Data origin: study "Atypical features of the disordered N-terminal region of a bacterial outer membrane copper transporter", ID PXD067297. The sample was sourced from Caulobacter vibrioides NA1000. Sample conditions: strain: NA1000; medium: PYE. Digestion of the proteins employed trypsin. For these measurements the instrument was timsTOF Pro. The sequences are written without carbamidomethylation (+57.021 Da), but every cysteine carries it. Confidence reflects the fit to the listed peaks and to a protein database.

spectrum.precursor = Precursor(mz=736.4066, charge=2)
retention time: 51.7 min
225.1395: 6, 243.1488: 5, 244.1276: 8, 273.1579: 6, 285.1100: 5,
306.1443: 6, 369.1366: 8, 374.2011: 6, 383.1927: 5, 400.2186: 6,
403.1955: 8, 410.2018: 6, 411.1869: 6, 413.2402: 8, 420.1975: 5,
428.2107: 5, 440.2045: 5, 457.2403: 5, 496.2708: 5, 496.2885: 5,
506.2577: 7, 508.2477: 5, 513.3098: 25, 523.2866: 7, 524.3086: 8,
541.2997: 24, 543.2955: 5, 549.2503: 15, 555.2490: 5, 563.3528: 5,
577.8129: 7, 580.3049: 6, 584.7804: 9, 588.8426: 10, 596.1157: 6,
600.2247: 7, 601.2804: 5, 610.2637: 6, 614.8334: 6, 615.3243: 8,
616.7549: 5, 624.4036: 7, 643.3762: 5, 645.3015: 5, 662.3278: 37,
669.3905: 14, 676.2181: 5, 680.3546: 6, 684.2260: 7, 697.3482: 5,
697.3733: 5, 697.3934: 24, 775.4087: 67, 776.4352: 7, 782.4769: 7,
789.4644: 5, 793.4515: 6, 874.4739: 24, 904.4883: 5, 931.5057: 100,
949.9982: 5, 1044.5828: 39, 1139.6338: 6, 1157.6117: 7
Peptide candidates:
#1 GELQLGVLIENMR | 0.90
Intensity explained: 59% | Cleavages seen: 8 of 12 | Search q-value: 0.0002 | Neutral mass: 1470.799 Da | Stretches of unproven order: G1-E2, L3-Q4, N11-R13
Assignments:
ion	m/z
a4	400.2186
b4-H2O	410.2018
b4-NH3	411.1869
y3	420.1975
b4	428.2107
b5-H2O	523.2866
b5	541.2997
y4	549.2503
y10-H2O(2+)	577.8129
b6-H2O	580.3049
y11(2+)	643.3762
y5-NH3	645.3015
y5	662.3278
a7	669.3905
b7-NH3	680.3546
b7	697.3934
y6	775.4087
b8-NH3	793.4515
y7	874.4739
y8	931.5057
y9	1044.5828